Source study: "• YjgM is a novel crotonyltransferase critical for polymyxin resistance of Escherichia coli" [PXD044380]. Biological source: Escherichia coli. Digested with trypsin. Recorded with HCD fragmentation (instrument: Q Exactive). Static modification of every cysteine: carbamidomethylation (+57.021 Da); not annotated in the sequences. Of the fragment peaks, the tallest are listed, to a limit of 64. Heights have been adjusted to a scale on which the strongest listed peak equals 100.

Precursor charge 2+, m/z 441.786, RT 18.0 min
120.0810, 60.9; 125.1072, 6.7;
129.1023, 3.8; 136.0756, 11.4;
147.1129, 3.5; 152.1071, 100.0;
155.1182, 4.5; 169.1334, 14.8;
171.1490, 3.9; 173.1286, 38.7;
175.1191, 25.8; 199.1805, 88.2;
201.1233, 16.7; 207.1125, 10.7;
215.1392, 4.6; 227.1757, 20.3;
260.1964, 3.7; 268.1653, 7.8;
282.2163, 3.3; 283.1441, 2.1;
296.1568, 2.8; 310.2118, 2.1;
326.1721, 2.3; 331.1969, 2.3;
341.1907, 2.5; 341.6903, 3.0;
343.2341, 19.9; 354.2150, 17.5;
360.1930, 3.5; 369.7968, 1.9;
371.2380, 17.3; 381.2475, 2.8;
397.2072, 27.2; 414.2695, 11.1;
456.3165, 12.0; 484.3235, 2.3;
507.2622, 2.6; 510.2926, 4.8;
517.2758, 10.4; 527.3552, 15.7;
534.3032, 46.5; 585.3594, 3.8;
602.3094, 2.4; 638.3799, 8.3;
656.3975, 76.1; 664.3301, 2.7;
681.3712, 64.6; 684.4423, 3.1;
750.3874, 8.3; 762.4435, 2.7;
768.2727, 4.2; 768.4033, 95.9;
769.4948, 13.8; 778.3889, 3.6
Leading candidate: ILELAK(cr)K
Posterior probability: 0.95
Other possibilities: none close
Mods: crotonylation on K6; Monoisotopic mass: 881.5586 Da; Intensity explained: 26%; Bonds covered: 5 of 6
Interpreted peaks: a2 199.1805, y5 656.3975, b2 227.1757, y2 343.2341, y4 527.3552, y3 414.2695, internal ELAK(cr) 510.2926, y1-H2O 129.1023, y1 147.1129, internal LAK(cr) 381.2475